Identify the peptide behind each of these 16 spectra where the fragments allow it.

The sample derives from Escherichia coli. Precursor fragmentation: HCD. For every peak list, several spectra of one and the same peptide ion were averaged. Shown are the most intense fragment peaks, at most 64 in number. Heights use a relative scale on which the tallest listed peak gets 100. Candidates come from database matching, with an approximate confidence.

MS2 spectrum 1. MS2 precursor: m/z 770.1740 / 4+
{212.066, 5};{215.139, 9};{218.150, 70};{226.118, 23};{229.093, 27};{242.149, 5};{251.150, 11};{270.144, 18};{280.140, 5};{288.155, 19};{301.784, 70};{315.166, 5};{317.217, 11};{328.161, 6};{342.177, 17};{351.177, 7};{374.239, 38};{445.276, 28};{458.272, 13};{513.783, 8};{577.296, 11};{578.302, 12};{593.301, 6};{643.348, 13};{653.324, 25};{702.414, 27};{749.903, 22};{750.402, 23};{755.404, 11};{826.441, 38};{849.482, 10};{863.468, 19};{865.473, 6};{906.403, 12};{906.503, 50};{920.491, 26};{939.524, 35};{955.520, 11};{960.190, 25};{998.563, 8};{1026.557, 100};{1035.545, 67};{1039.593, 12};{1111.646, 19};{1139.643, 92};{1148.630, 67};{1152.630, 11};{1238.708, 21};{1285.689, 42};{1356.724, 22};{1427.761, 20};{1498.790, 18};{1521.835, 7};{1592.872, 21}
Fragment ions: 218.15 y2; 317.22 y3; 374.24 y4; 445.28 y5; 702.41 y8; 849.48 y9; 906.50 y10; 1035.55 y11; 1148.63 y12; 1285.69 y13; 643.35 y13 2+; 1356.72 y14; 1427.76 y15; 1498.79 y16; 749.90 y16 2+; 863.47 y18 2+; 920.49 y19 2+; 288.16 b3; 955.52 b9; 1026.56 b10; 513.78 b10 2+; 1139.64 b11; 1238.71 b12; 270.14 b3-H2O; 998.56 a10; 1111.65 a11; 215.14 int(LT); 229.09 int(NN); 242.15 int(LAG); 251.15 int(HL); 280.14 int(AAH); 328.16 int(VNN); 342.18 int(NNL); 351.18 int(AAAH); 458.27 int(SLTR); 750.40 y16 2+ M+1
Leading candidate: TVSLTRPEAALVNNLAAAHLEGFGSLAGVAK [99%]
Cleavages seen: 19 of 30
Taxon: Escherichia coli
Order not shown by the fragments: T1-S3, L4-A9, N14-L15, G24-L26, A30-K31

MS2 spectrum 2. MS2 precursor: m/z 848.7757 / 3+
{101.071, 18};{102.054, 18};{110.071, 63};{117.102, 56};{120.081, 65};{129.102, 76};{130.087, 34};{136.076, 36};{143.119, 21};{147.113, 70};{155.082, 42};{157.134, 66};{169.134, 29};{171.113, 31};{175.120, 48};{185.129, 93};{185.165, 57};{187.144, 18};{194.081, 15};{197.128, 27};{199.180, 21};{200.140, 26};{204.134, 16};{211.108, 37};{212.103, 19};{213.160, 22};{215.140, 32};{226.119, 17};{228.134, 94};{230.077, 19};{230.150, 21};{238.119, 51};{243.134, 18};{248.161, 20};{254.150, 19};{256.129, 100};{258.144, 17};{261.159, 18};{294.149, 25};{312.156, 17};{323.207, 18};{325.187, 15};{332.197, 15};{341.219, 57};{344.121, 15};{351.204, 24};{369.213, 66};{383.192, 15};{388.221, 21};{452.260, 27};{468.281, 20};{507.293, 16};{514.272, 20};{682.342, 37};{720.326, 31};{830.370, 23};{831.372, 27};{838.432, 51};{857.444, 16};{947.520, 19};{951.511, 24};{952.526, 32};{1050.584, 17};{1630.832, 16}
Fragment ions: 147.11 y1; 294.15 y2; 228.13 b2; 325.19 b3; 129.10 y1-H2O; 130.09 y1-NH3; 230.15 y2-CH4SO; 388.22 y4-CH4SO; 947.52 y9-CH4SO; 838.43 y17-H2O 2+; 211.11 b2-NH3; 200.14 a2; 238.12 int(PGT-H2O); 256.13 int(PGT); 258.14 int(VGT); 369.21 int(PGTI); 468.28 int(PGTIV); 101.07 immonium Q; 110.07 immonium H; 120.08 immonium F
Leading candidate: VQPGTIVGVGTGSTAAHFIDALGTM[Oxidation]K [60%]

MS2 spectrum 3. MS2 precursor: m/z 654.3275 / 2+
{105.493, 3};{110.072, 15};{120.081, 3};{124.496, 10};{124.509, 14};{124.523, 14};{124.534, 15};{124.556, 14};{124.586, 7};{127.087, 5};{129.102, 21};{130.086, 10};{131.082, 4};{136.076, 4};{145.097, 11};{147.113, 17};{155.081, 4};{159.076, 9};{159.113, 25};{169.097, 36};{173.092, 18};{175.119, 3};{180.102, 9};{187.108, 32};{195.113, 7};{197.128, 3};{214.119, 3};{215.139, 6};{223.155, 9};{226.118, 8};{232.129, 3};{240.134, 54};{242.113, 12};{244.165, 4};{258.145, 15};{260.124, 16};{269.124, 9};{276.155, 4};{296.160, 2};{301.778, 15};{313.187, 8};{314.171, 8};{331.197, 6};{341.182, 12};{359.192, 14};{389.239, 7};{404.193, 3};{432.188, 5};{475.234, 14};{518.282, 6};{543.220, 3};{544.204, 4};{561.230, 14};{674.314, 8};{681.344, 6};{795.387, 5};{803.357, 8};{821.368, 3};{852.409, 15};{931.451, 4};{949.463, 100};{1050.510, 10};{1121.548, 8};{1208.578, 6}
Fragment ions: 147.11 y1; 276.16 y2; 389.24 y3; 518.28 y4; 681.34 y5; 795.39 y6; 852.41 y7; 949.46 y8; 475.23 y8 2+; 1050.51 y9; 1121.55 y10; 1208.58 y11; 187.11 b2; 258.15 b3; 359.19 b4; 129.10 y1-H2O; 130.09 y1-NH3; 931.45 y8-H2O; 169.10 b2-H2O; 240.13 b3-H2O; 341.18 b4-H2O; 159.11 a2; 331.20 a4; 127.09 int(PG-CO); 131.08 int(SA-CO); 145.10 int(AT-CO); 155.08 int(PG); 159.08 int(SA); 173.09 int(AT); 242.11 int(SAT-H2O); 260.12 int(SAT); 269.12 int(PGN); 432.19 int(PGNY); 561.23 int(PGNYE); 674.31 int(PGNYEL); 136.08 immonium Y
Leading candidate: VSATPGNYELEK [99%]
Cleavages seen: 11 of 11
Taxon: Escherichia coli
Order not shown by the fragments: none

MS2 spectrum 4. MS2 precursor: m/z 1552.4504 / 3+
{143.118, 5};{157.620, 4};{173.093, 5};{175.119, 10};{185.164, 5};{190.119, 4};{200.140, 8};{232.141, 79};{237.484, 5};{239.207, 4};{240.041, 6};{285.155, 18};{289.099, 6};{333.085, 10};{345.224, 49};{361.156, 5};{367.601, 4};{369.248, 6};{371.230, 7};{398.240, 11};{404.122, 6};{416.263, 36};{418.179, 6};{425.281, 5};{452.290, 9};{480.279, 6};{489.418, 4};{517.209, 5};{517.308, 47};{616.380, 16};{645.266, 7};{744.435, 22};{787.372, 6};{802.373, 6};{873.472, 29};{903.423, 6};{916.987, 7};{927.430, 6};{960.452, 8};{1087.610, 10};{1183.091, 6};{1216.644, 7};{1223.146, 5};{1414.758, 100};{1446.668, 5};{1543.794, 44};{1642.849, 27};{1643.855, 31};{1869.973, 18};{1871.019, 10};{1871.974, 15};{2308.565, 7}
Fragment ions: 175.12 y1; 232.14 y2; 345.22 y3; 416.26 y4; 517.31 y5; 616.38 y6; 744.44 y7; 873.47 y8; 1087.61 y10; 1216.64 y11; 1414.76 y13; 1543.79 y14; 1642.85 y15; 369.25 b4; 802.37 b8; 903.42 b9; 960.45 b10; 1446.67 b15; 452.29 b5-H2O; 143.12 a2; 173.09 int(TA); 289.10 int(AGC[Carbamidomethyl]); 333.09 int(GC[Carbamidomethyl]D); 371.23 int(AVVT); 404.12 int(AGC[Carbamidomethyl]D); 418.18 int(VTGC[Carbamidomethyl]); 1643.86 y15 M+1
Leading candidate: VAVVTGC[Carbamidomethyl]DTGLGQGMALGLAQAGC[Carbamidomethyl]DIVGIN[Deamidated]IVEPTETIEQVTALGR [85%]
Cleavages seen: 18 of 45
Taxon: Escherichia coli
Order not shown by the fragments: V1-V4, T5-D8, L11-M15, A16-I31, P34-T35, T37-I38

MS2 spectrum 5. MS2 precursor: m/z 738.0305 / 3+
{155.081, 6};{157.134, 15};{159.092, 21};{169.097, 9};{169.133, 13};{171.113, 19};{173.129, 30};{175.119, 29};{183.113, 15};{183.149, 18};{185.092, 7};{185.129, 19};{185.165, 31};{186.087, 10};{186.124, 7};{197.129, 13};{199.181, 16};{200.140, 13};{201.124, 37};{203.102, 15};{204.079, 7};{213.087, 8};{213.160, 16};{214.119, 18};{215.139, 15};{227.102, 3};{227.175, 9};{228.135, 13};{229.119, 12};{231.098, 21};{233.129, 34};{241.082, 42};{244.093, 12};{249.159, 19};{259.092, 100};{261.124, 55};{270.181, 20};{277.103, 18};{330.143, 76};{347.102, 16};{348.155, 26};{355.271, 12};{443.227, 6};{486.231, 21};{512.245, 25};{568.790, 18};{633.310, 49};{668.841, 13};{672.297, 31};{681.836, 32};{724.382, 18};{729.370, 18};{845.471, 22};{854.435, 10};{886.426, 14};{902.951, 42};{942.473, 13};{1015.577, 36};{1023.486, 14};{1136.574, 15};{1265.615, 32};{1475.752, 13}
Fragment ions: 277.10 y2; 486.23 b4; 672.30 b6; 886.43 b8; 1023.49 b9; 512.25 b9 2+; 1136.57 b10; 568.79 b10 2+; 1265.62 b11; 633.31 b11 2+; 681.84 b12 2+; 1475.75 b13; 259.09 y2-H2O; 729.37 b13-H2O 2+; 902.95 b16-H2O 2+; 330.14 int(PYS-H2O); 348.16 int(PYS)
Leading candidate: VRDDAN[Deamidated]TLHIEPLPYSLEE [99%]
Cleavages seen: 9 of 18
Taxon: Escherichia coli
Order not shown by the fragments: V1-D4, A5-N6, T7-L8, P14-L17

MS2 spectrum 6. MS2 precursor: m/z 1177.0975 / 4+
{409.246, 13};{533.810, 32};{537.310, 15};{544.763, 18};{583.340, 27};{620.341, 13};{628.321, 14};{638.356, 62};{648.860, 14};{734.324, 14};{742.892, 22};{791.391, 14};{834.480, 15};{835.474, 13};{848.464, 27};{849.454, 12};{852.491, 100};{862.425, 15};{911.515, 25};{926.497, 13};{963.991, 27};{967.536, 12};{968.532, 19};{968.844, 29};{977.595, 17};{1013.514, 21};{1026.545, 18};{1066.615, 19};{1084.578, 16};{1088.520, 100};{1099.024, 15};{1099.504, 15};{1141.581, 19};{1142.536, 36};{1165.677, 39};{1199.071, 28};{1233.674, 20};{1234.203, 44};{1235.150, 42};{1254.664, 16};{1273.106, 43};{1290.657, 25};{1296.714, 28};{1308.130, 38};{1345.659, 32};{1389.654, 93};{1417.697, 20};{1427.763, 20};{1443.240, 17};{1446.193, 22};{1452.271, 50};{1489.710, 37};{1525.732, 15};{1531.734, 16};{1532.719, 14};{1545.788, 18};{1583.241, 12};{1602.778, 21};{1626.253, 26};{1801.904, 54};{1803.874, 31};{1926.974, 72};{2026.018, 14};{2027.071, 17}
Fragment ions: 911.52 y8; 1026.55 y9; 1141.58 y10; 1254.66 y11; 1926.97 y17; 963.99 y17 2+; 2026.02 y18; 1013.51 y18 2+; 968.84 y26 3+; 1545.79 y28 2+; 967.54 b9; 1066.62 b10; 533.81 b10 2+; 1165.68 b11; 583.34 b11 2+; 1296.71 b12; 648.86 b12 2+; 1427.76 b13; 742.89 b14 2+; 1801.90 b17; 1602.78 y29-NH3 2+; 835.47 b8-H2O
Leading candidate: VTGQRPITNVVMMGMGEPLLN[Deamidated]LNNVVPAMEIMLDDFGFGLSKR [35%] / VTGQRPITNVVMMGMGEPLLNLN[Deamidated]NVVPAMEIMLDDFGFGLSKR [25%] / VTGQRPITNVVMMGMGEPLLNLNN[Deamidated]VVPAMEIMLDDFGFGLSKR [25%]
Taxon: Escherichia coli

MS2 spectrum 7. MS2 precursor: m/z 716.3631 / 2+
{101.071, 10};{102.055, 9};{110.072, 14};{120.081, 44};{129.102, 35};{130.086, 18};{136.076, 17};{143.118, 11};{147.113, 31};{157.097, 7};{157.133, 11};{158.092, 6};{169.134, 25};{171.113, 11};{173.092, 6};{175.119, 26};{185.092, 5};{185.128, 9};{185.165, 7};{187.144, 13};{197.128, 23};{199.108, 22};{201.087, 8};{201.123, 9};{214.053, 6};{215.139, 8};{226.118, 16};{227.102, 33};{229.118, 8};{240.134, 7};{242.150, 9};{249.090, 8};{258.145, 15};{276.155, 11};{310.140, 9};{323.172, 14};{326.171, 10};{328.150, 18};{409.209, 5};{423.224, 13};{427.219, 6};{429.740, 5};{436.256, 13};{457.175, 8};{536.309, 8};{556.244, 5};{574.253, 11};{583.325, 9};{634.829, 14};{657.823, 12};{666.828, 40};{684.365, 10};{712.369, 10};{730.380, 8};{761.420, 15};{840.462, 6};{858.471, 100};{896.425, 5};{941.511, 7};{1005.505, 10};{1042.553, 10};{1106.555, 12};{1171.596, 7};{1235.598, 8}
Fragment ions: 147.11 y1; 276.16 y2; 423.22 y3; 536.31 y4; 761.42 y6; 858.47 y7; 429.74 y7 2+; 1005.51 y8; 1106.56 y9; 1235.60 y10; 666.83 y11 2+; 197.13 b2; 326.17 b3; 427.22 b4; 574.25 b5; 896.43 b8; 129.10 y1-H2O; 130.09 y1-NH3; 258.15 y2-H2O; 840.46 y7-H2O; 941.51 y8-CH4SO; 1042.55 y9-CH4SO; 1171.60 y10-CH4SO; 634.83 y11-CH4SO 2+; 657.82 y11-H2O 2+; 409.21 b4-H2O; 556.24 b5-H2O; 169.13 a2; 684.37 precursor-CH4SO 2+; 199.11 int(PE-CO); 226.12 int(PQ); 227.10 int(PE); 242.15 int(QL); 249.09 int(TM[Oxidation]); 310.14 int(PET-H2O); 323.17 int(PPQ); 328.15 int(PET); 436.26 int(PPQL); 583.33 int(PPQLF); 712.37 int(PPQLFE); 101.07 immonium Q; 102.06 immonium E; 120.08 immonium F
Leading candidate: VPETM[Oxidation]PPQLFEK [99%]
Cleavages seen: 10 of 11
Taxon: Escherichia coli
Order not shown by the fragments: P7-Q8

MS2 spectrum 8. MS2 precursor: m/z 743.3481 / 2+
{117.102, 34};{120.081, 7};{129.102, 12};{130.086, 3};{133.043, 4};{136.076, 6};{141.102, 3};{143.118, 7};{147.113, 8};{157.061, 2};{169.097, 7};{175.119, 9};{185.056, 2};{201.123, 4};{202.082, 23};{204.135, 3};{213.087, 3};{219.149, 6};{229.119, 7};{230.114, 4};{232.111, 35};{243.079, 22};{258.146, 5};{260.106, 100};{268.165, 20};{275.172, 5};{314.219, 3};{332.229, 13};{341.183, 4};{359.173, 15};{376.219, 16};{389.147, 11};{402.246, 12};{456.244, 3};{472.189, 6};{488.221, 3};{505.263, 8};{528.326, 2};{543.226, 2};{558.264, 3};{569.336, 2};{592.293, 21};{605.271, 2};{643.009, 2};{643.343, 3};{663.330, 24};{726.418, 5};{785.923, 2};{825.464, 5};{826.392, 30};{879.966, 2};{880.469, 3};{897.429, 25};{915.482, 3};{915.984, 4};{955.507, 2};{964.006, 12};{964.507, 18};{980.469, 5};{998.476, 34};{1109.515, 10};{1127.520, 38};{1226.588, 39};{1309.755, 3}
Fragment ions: 147.11 y1; 275.17 y2; 376.22 y3; 505.26 y4; 592.29 y5; 663.33 y6; 826.39 y7; 897.43 y8; 998.48 y9; 1127.52 y10; 1226.59 y11; 260.11 b2; 359.17 b3; 488.22 b4; 129.10 y1-H2O; 130.09 y1-NH3; 258.15 y2-NH3; 980.47 y9-H2O; 1109.52 y10-H2O; 232.11 a2; 201.12 int(VE-CO); 229.12 int(VE); 230.11 int(TQ); 389.15 int(C[Carbamidomethyl]VE); 133.04 immonium C(cam); 136.08 immonium Y
Leading candidate: VC[Carbamidomethyl]VETAYASETQK [99%]
Cleavages seen: 11 of 12
Taxon: Escherichia coli
Order not shown by the fragments: V1-C2

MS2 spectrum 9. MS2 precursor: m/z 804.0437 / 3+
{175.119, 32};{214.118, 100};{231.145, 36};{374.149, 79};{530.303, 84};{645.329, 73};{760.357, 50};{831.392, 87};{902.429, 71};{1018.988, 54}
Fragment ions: 175.12 y1; 530.30 y4; 645.33 y5; 760.36 y6; 831.39 y7; 902.43 y8; 1018.99 y18 2+; 214.12 b2; 374.15 b3
Leading candidate: VNC[Carbamidomethyl]PPDQRDALNQAADDLNQR [90%]
Cleavages seen: 8 of 20
Taxon: Escherichia coli
Order not shown by the fragments: V1-N2, P4-Q13, L18-Q20

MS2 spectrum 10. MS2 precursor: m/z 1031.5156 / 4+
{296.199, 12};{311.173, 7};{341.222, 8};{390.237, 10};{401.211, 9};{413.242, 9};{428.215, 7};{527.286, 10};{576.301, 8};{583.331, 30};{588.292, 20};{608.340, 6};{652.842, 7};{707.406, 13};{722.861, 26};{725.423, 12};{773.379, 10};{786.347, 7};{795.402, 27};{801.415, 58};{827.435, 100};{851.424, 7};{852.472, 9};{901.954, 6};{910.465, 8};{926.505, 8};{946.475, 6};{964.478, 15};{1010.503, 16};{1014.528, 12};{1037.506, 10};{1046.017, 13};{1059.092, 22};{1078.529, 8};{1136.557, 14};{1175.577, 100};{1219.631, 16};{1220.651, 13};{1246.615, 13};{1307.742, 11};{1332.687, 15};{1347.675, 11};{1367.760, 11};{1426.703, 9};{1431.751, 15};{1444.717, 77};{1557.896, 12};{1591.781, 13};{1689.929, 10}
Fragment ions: 390.24 y4; 576.30 y6; 801.42 y8; 401.21 y8 2+; 964.48 y9; 1078.53 y10; 1175.58 y11; 588.29 y11 2+; 1246.62 y12; 1347.68 y13; 1444.72 y14; 722.86 y14 2+; 1591.78 y15; 1136.56 b11; 1332.69 b13; 1431.75 b14; 910.47 b18 2+; 1010.50 b20 2+; 1046.02 b21 2+; 946.48 y9-H2O; 1426.70 y14-H2O; 851.42 b17-NH3 2+; 901.95 b18-NH3 2+; 1037.51 b21-NH3 2+; 296.20 int(PVV); 311.17 int(NPV)
Leading candidate: VNGNAGSFFKNPVVSAETAEALLSQFPTAPNYPQADGSVK [90%]
Cleavages seen: 16 of 39
Order not shown by the fragments: V1-N11, P12-V13, S15-T18, A19-E20, L22-Q25, P33-Q34, A35-D36, G37-K40

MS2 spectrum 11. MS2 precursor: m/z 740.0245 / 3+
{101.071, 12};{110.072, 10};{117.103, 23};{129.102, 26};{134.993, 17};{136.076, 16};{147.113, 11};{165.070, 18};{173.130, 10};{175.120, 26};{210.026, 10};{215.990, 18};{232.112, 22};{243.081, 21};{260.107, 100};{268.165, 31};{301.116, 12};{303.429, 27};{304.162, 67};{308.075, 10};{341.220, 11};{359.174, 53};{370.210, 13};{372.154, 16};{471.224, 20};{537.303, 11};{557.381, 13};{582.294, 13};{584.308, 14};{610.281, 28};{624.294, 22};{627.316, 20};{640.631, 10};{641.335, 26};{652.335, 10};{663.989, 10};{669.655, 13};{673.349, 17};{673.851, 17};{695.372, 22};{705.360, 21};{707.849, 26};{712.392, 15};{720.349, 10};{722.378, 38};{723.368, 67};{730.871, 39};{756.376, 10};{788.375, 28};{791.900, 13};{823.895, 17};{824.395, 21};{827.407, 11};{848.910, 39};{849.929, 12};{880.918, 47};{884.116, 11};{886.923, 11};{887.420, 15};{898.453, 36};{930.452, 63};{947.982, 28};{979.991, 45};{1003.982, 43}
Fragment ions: 175.12 y1; 304.16 y2; 673.35 y12 2+; 788.38 y14 2+; 823.90 y15 2+; 880.92 y16 2+; 930.45 y17 2+; 979.99 y18 2+; 260.11 b2; 359.17 b3; 756.38 y14-CH4SO 2+; 791.90 y15-CH4SO 2+; 848.91 y16-CH4SO 2+; 898.45 y17-CH4SO 2+; 947.98 y18-CH4SO 2+; 827.41 b15-H2O 2+; 232.11 a2; 301.12 int(NAD); 673.85 y12 2+ M+1; 824.40 y15 2+ M+1
Leading candidate: VC[Carbamidomethyl]VVNADDALTM[Oxidation]PIRGADER [90%]
Cleavages seen: 8 of 19
Taxon: Escherichia coli
Order not shown by the fragments: V1-C2, A9-D18

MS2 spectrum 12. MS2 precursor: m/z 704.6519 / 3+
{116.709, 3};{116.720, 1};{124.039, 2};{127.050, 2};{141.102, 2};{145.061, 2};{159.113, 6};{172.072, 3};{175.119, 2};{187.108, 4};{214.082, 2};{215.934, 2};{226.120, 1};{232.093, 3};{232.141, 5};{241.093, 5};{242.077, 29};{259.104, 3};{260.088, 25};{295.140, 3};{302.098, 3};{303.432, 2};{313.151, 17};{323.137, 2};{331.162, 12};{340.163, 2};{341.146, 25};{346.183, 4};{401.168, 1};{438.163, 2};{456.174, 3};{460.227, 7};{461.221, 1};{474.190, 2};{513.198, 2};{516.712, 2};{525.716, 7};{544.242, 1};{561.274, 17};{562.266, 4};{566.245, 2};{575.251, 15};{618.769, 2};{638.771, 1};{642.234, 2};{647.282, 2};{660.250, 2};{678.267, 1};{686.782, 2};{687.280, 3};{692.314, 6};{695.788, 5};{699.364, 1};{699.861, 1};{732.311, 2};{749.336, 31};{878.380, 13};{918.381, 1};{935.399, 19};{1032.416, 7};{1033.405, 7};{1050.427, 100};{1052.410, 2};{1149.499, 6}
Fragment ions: 175.12 y1; 232.14 y2; 346.18 y3; 460.23 y4; 561.27 y5; 692.31 y6; 749.34 y7; 878.38 y8; 935.40 y9; 1050.43 y10; 525.72 y10 2+; 1149.50 y11; 575.25 y11 2+; 618.77 y12 2+; 647.28 y13 2+; 544.24 y5-NH3; 732.31 y7-NH3; 918.38 y9-NH3; 1032.42 y10-H2O; 1033.41 y10-NH3; 516.71 y10-H2O 2+; 566.25 y11-H2O 2+; 638.77 y13-NH3 2+; 695.79 y14-H2O 2+; 127.05 int(GS-H2O); 145.06 int(GS); 159.11 int(SV-CO); 172.07 int(NG); 187.11 int(SV); 242.08 int(N[Deamidated]GS-H2O); 260.09 int(N[Deamidated]GS); 302.10 int(DGE); 401.17 int(VDGE)
Leading candidate: VQYQGKN[Deamidated]GSVDGEGMTNNGR [99%]
Cleavages seen: 13 of 19
Order not shown by the fragments: V1-N7

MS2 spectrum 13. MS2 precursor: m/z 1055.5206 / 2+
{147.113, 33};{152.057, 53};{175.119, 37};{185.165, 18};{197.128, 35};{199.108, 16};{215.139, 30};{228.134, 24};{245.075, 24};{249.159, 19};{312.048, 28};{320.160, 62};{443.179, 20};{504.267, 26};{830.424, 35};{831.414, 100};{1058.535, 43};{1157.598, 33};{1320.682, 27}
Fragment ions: 147.11 y1; 504.27 y4; 830.42 y7; 1058.54 y9; 1157.60 y10; 320.16 b3
Leading candidate: VGYINDQYVLN[Deamidated]PTQDELK [90%]
Cleavages seen: 6 of 17
Taxon: Escherichia coli
Order not shown by the fragments: V1-Y3, I4-Y8, L10-N11, P12-Q14, D15-L17

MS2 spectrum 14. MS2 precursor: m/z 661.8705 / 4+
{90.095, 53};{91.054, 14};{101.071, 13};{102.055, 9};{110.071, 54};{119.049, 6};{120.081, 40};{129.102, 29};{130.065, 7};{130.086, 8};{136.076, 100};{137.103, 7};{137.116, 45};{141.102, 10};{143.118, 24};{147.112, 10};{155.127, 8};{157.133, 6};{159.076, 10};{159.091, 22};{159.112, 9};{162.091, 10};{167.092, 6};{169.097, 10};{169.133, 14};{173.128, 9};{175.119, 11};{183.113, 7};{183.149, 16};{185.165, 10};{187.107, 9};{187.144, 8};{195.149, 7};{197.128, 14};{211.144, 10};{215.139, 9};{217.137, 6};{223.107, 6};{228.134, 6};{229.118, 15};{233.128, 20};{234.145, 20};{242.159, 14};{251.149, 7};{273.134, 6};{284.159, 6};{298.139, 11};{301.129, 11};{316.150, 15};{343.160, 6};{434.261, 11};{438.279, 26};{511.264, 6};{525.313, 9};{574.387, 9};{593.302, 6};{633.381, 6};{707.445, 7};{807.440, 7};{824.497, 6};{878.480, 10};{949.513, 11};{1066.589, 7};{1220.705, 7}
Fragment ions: 147.11 y1; 159.11 y3 2+; 525.31 y5; 1220.71 y12; 130.09 y1-NH3; 187.11 y2-NH3; 129.10 a2; 101.07 immonium Q; 110.07 immonium H
Leading candidate: VGMPLRVAVTGAGQSPALDVTVHAIGK [60%]

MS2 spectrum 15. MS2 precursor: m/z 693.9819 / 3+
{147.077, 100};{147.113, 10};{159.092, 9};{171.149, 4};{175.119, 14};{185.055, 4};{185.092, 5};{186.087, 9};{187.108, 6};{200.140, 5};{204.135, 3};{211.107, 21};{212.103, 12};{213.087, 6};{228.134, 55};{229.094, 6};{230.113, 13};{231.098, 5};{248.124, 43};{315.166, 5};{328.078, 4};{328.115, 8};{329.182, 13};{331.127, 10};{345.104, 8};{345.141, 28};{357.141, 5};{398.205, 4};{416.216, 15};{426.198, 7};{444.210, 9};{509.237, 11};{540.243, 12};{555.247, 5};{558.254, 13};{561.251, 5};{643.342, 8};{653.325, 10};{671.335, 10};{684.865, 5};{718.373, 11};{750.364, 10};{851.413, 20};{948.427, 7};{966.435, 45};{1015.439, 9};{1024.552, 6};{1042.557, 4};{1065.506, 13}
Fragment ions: 147.08 y1; 248.12 y2; 750.36 y7; 851.41 y8; 966.44 y9; 1065.51 y10; 228.13 b2; 329.18 b3; 558.25 b6; 671.34 b7; 1015.44 b10; 230.11 y2-H2O; 231.10 y2-NH3; 948.43 y9-H2O; 211.11 b2-NH3; 540.24 b6-H2O; 653.33 b7-H2O; 200.14 a2; 643.34 a7; 331.13 int(TGDG); 345.10 int(NN[Deamidated]D)
Leading candidate: VQTGDGINN[Deamidated]DVDTKTDGTTQ [50%] / VQTGDGIN[Deamidated]NDVDTKTDGTTQ [50%]
Taxon: Escherichia coli

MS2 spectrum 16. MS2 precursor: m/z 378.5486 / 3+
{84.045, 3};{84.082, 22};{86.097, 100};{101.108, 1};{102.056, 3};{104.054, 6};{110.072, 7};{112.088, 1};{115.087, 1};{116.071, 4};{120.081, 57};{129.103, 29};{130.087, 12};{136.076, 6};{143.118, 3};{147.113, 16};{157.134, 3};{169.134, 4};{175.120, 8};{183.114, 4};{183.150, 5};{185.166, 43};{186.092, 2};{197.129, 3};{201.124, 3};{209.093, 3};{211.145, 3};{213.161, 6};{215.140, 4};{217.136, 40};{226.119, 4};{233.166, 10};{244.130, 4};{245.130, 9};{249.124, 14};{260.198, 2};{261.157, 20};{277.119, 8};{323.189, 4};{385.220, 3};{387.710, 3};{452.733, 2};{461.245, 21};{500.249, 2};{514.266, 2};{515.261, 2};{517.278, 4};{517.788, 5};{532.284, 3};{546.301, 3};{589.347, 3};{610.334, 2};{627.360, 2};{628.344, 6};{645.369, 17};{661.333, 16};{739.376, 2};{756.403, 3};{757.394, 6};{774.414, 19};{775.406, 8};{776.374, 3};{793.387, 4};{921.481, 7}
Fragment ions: 147.11 y1; 261.16 y2; 532.28 y4; 645.37 y5; 323.19 y5 2+; 774.41 y6; 387.71 y6 2+; 921.48 y7; 461.25 y7 2+; 517.79 y8 2+; 213.16 b2; 129.10 y1-H2O; 130.09 y1-NH3; 244.13 y2-NH3; 515.26 y4-NH3; 627.36 y5-H2O; 628.34 y5-NH3; 756.40 y6-H2O; 757.39 y6-NH3; 452.73 y7-NH3 2+; 185.17 a2; 249.12 int(FE-CO); 277.12 int(FE); 385.22 int(IRD); 514.27 int(EIRD); 546.30 int(FEIR); 84.05 immonium E-H2O; 84.08 immonium K-NH3; 86.10 immonium L/I; 101.11 immonium K; 102.06 immonium E; 112.09 immonium R-NH3; 120.08 immonium F; 775.41 y6 M+1
Leading candidate: VIFEIRDNK [99%]
Cleavages seen: 7 of 8
Taxon: Escherichia coli
Order not shown by the fragments: R6-D7